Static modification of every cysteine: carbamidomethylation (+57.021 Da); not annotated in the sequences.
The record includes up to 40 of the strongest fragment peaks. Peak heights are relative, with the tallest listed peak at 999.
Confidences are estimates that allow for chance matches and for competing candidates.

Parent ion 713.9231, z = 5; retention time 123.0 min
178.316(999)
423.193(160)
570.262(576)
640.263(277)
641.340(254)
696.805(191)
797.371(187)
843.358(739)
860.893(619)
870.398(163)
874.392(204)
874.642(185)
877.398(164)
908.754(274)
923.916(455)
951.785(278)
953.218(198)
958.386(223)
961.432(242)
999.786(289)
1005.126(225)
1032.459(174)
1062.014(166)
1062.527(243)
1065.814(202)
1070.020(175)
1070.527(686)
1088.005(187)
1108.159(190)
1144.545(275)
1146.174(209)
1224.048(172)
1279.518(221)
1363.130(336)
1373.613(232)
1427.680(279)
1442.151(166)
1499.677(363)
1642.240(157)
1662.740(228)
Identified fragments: y27+++ (1005.126); z16++ (923.916); z19++ +LSQ (1088.005); z20++ +L (1144.545); z24+++ (908.754); c3 +HMH (423.193); c4 +F (570.262); c7 +DGT (843.358); c8 +D (958.386); c11 +YGT (1279.518); c11++ (640.263); c12++ +L (696.805); c15++ +LSQ (860.893); c23+++ (877.398); c25+++ +DH (961.432); c29+++ (1108.159); c30+++ +N (1146.174)
Sequences that fit:
#1 HMHFDGTDYGTLLSQQM[Oxidation]GMVYALDHDPVENK (50%)
#2 HMHFDGTDYGTLLSQQMGM[Oxidation]VYALDHDPVENK (40%)
The peaks do not settle the modification site.
Species: Homo sapiens

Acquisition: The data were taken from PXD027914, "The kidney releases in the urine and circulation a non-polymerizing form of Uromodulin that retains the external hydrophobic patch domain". The biological source of the sample is Homo sapiens. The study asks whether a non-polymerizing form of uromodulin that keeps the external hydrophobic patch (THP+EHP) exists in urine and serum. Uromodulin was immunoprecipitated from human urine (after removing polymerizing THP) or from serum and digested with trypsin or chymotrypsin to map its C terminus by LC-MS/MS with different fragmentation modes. Conditions of this sample: method: Orbitrap Fusion Lumos, trypsin digest, EThcD. The sample was digested using trypsin. The data were collected using EThcD fragmentation.